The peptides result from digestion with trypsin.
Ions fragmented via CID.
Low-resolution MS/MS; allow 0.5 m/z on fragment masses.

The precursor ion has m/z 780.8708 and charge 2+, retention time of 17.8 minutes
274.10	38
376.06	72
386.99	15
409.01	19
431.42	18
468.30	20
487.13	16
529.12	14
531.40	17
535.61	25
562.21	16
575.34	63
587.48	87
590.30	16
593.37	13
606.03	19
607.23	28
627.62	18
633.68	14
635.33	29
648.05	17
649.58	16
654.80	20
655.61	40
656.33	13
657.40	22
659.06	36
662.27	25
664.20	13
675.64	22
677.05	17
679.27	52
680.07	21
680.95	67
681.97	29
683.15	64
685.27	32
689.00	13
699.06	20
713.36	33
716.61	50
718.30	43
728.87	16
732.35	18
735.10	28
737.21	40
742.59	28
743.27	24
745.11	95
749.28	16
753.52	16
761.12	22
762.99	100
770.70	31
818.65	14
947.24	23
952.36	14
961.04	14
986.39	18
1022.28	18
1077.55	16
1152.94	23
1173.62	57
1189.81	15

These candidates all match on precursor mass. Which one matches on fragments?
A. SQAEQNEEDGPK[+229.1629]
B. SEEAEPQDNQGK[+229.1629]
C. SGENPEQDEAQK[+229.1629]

Answer: C, SGENPEQDEAQK[+229.1629]. The counts of b and y ions that match are 2 for A, 3 for B and 9 for C.

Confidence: very strong
Fragment ions:
587.48,y8^2
575.34,y3
1173.62,y8
737.21,y11^2
274.10,b3
986.39,b9